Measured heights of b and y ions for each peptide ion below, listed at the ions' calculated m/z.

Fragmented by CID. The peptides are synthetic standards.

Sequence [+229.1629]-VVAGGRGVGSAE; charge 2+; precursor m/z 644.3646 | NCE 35
219.098 / 3 (y2)
329.239 / 47 (b1)
363.151 / 2 (y4)
385.248 / 19 (b6 2+)
413.758 / 8 (b7 2+)
428.307 / 33 (b2)
462.219 / 2 (y5)
463.293 / 8 (b8 2+)
491.803 / 6 (b9 2+)
499.344 / 22 (b3)
519.241 / 3 (y6)
535.319 / 26 (b10 2+)
556.366 / 32 (b4)
570.838 / 44 (b11 2+)
613.387 / 10 (b5)
675.342 / 2 (y7)
732.363 / 8 (y8)
769.488 / 10 (b6)
789.385 / 35 (y9)
860.422 / 54 (y10)
925.578 / 3 (b8)
959.490 / 100 (y11)
982.600 / 2 (b9)
1140.669 / 1 (b11)

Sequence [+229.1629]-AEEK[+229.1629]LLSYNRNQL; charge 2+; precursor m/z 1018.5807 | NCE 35
301.207 / 3 (b1)
430.250 / 23 (b2)
530.305 / 13 (y4)
559.292 / 30 (b3)
571.863 / 13 (b6 2+)
615.379 / 10 (b7 2+)
644.347 / 23 (y5)
696.911 / 10 (b8 2+)
739.438 / 87 (y10 2+)
753.932 / 13 (b9 2+)
803.959 / 100 (y11 2+)
807.411 / 27 (y6)
831.983 / 37 (b10 2+)
868.481 / 27 (y12 2+)
889.004 / 83 (b11 2+)
894.443 / 90 (y7)
916.550 / 63 (b4)
953.033 / 60 (b12 2+)
1007.527 / 27 (y8)
1029.635 / 57 (b5)
1120.611 / 43 (y9)
1142.719 / 67 (b6)
1229.751 / 40 (b7)
1392.814 / 13 (b8)
1477.869 / 30 (y10)
1506.857 / 13 (b9)
1606.911 / 20 (y11)
1735.954 / 10 (y12)

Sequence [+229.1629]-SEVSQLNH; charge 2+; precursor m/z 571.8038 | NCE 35
270.120 / 20 (y2)
317.202 / 4 (b1)
349.185 / 1 (y6 2+)
383.204 / 10 (y3)
413.706 / 4 (y7 2+)
446.245 / 16 (b2)
511.262 / 3 (y4)
545.313 / 26 (b3)
598.294 / 6 (y5)
632.345 / 9 (b4)
697.363 / 6 (y6)
760.404 / 45 (b5)
873.488 / 62 (b6)
987.531 / 100 (b7)

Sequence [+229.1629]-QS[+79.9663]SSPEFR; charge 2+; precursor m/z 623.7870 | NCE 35
175.119 / 2 (y1)
322.187 / 100 (y2)
358.229 / 9 (b1)
361.677 / 2 (y6 2+)
445.176 / 3 (y7 2+)
451.230 / 5 (y3)
525.227 / 13 (b2)
548.283 / 54 (y4)
612.259 / 9 (b3)
635.315 / 14 (y5)
699.291 / 14 (b4)
722.347 / 47 (y6)
796.344 / 2 (b5)
889.345 / 4 (y7)
925.387 / 46 (b6)
1072.455 / 7 (b7)

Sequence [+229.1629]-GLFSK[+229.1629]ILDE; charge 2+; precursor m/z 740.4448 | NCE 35
287.192 / 2 (b1)
400.276 / 5 (b2)
496.321 / 13 (b5 2+)
547.344 / 3 (b3)
552.863 / 21 (b6 2+)
609.405 / 23 (b7 2+)
634.376 / 1 (b4)
666.918 / 100 (b8 2+)
846.513 / 2 (y5)
933.545 / 4 (y6)
1080.614 / 4 (y7)
1193.698 / 1 (y8)

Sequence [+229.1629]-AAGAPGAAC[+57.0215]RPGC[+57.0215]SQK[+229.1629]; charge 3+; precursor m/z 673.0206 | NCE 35
301.207 / 24 (b1)
372.244 / 19 (b2)
376.276 / 17 (y1)
404.713 / 3 (y5 2+)
429.266 / 30 (b3)
453.239 / 21 (y6 2+)
500.303 / 71 (b4)
504.334 / 7 (y2)
531.290 / 4 (y7 2+)
556.795 / 50 (b10 2+)
591.366 / 15 (y3)
597.356 / 7 (b5)
605.322 / 3 (b11 2+)
611.305 / 7 (y8 2+)
633.832 / 6 (b12 2+)
646.824 / 9 (y9 2+)
654.377 / 37 (b6)
682.342 / 4 (y10 2+)
710.853 / 6 (y11 2+)
713.848 / 6 (b13 2+)
725.414 / 12 (b7)
751.397 / 16 (y4)
757.364 / 5 (b14 2+)
759.379 / 95 (y12 2+)
794.898 / 18 (y13 2+)
796.451 / 19 (b8)
808.418 / 8 (y5)
821.393 / 11 (b15 2+)
823.409 / 46 (y14 2+)
858.927 / 100 (y15 2+)
905.471 / 74 (y6)
956.482 / 6 (b9)
1112.583 / 5 (b10)
1221.603 / 1 (y8)
1363.677 / 3 (y10)
1517.751 / 4 (y12)

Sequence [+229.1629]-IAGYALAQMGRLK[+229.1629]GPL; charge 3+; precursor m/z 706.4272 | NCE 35
229.155 / 3 (y2)
343.254 / 13 (b1)
378.763 / 1 (y5 2+)
414.291 / 8 (b2)
471.313 / 8 (b3)
485.324 / 2 (y7 2+)
550.844 / 3 (y8 2+)
614.873 / 3 (y9 2+)
634.376 / 27 (b4)
643.434 / 16 (y4)
650.392 / 25 (y10 2+)
681.382 / 11 (b11 2+)
737.924 / 3 (b12 2+)
742.453 / 10 (y12 2+)
756.518 / 11 (y5)
818.497 / 12 (b6)
823.984 / 9 (y13 2+)
852.495 / 39 (y14 2+)
888.014 / 100 (y15 2+)
889.534 / 35 (b7)
916.553 / 3 (b13 2+)
945.063 / 36 (b14 2+)
969.641 / 6 (y7)
993.590 / 2 (b15 2+)
1017.593 / 5 (b8)
1100.681 / 2 (y8)
1148.634 / 2 (b9)
1205.655 / 1 (b10)
1228.740 / 2 (y9)
1299.777 / 4 (y10)
1474.840 / 1 (b12)

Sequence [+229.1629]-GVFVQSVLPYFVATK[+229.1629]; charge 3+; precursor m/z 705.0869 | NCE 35
376.276 / 100 (y1)
386.260 / 2 (b2)
477.323 / 82 (y2)
479.284 / 5 (y6 2+)
527.810 / 38 (y7 2+)
533.328 / 5 (b3)
548.361 / 58 (y3)
584.352 / 20 (y8 2+)
632.397 / 10 (b4)
633.887 / 3 (y9 2+)
647.429 / 28 (y4)
677.403 / 7 (y10 2+)
760.456 / 7 (b5)
794.497 / 10 (y5)
847.488 / 10 (b6)
946.556 / 37 (b7)
957.561 / 2 (y6)
1054.613 / 52 (y7)
1059.640 / 93 (b8)
1167.698 / 3 (y8)
1319.756 / 3 (b10)